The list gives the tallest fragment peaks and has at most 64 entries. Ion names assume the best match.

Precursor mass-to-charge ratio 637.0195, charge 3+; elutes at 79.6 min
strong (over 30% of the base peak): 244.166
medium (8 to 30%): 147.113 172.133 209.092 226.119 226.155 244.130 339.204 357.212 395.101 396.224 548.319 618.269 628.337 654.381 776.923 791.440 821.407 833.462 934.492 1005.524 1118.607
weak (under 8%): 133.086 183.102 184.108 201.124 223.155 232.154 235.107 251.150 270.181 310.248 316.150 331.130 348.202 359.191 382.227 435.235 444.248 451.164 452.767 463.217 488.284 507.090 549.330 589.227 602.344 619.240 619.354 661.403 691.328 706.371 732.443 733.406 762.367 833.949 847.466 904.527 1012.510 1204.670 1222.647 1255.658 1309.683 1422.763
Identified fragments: 147.11 -> y1, 201.12 -> int LS, 223.16 -> int IH-CO, 226.12 -> b2-H2O, 226.16 -> y2-H2O, 235.11 -> int FS, 244.13 -> b2, 244.17 -> y2, 251.15 -> int IH, 316.15 -> int SLD, 339.20 -> b3-H2O, 348.20 -> int PIH, 357.21 -> b3, 359.19 -> y3, 396.22 -> b7^2+, 435.24 -> int SPIH, 444.25 -> b4, 452.77 -> b8^2+, 463.22 -> int LN[+0.9840]FS, 488.28 -> b9^2+, 602.34 -> b11^2+, 628.34 -> y11^2+, 654.38 -> b6, 706.37 -> y6, 733.41 -> y13^2+, 776.92 -> y14^2+, 791.44 -> b7, 821.41 -> y7, 904.53 -> b8, 934.49 -> y8, 1005.52 -> y9, 1118.61 -> y10, 1255.66 -> y11
Proposed peptide: DKLSPIHIALN[+0.9840]FSLDPK
Probability correct: 99%
Other candidates: none
Modified residues: deamidation on N11 | Molecular formula: C88H141N21O26 | Precursor error: +0.5 ppm | Bonds covered: 12 of 16 | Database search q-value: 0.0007 | Precursor neutral mass: 1908.037 Da | Order not fixed by the main ion series: D1-K2, P5-I6, F12-L14

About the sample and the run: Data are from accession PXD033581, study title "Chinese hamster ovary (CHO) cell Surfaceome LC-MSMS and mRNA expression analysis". The sample analysed here came from Cricetulus griseus. Sample conditions: strain: CHO cells; material: cells; extract: cell surface capture N-glycopeptides (biotin hydrazide, streptavidin, PNGaseF release). Digest: trypsin. Source instrument: Q Exactive HF-X.